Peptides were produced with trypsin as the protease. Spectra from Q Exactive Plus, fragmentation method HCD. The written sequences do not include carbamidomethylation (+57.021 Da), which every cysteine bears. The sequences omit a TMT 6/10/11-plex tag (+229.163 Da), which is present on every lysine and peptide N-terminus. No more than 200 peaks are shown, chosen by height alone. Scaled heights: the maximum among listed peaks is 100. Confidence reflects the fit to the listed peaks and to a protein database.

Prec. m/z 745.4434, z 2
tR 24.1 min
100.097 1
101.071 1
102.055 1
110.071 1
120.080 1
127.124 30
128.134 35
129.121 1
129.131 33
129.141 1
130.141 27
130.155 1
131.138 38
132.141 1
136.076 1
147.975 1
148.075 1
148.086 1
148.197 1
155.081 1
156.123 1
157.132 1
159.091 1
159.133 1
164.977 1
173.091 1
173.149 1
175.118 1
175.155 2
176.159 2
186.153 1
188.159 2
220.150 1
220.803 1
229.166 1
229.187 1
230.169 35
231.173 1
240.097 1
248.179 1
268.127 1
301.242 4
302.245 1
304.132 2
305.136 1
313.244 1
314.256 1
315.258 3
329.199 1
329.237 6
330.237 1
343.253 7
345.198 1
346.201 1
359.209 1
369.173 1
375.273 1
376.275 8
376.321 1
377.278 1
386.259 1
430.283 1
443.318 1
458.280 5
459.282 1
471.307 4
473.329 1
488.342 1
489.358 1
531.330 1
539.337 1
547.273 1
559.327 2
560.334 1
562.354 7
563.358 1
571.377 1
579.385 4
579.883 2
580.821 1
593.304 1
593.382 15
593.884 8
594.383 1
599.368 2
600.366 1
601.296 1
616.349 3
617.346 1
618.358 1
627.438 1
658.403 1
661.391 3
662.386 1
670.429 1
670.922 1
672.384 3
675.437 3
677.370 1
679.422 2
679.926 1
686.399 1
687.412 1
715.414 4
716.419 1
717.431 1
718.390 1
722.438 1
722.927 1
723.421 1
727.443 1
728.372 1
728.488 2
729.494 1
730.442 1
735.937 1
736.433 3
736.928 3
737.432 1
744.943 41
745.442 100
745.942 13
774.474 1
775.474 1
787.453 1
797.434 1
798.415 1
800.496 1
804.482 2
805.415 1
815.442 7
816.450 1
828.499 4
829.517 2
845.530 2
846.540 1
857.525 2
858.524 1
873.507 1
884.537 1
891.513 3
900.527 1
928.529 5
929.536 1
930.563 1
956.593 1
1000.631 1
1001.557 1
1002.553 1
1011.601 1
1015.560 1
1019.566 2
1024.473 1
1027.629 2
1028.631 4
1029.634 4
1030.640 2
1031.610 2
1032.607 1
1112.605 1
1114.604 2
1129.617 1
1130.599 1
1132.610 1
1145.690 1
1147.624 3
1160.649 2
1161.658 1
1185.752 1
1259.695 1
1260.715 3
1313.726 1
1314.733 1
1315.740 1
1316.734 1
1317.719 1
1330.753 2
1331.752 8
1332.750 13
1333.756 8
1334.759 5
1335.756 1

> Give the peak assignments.
ion	m/z
y1	376.275
y2	562.354
y3	675.437
y4	804.482
y5	891.513
y6	1019.566
y7	1147.624
b1	343.253
b2	471.307
b3	599.368
b4	686.399
b5	815.442
b6	928.529
b7	1114.604
y3-NH3	658.403
y4-NH3	787.453
y5-H2O	873.507
y6-H2O	1001.557
y7-H2O	1129.617
y7-NH3	1130.599
b5-H2O	797.434
b5-NH3	798.415
a1	315.258
a2	443.318
a3	571.377
a6	900.527
p-H2O(2+)	736.433
p(2+)	745.442
immonium Q	101.071
immonium E	102.055
immonium W	159.091
tag ion	230.169
tag reporter	127.124
tag reporter	128.134
tag reporter	129.131
tag reporter	129.141
tag reporter	130.141
tag reporter	131.138
tag reporter+i	132.141
tag ion+i	231.173
y1+i	377.278
y2+i	563.358
b3+i	600.366
p-H2O(2+)+i	736.928
p-H2O(2+)+2i	737.432
p(2+)+i	745.942
b5+i	816.450
b6+i	929.536
y6-H2O+i	1002.553

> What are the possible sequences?
LQQSEIWK
How sure: 99%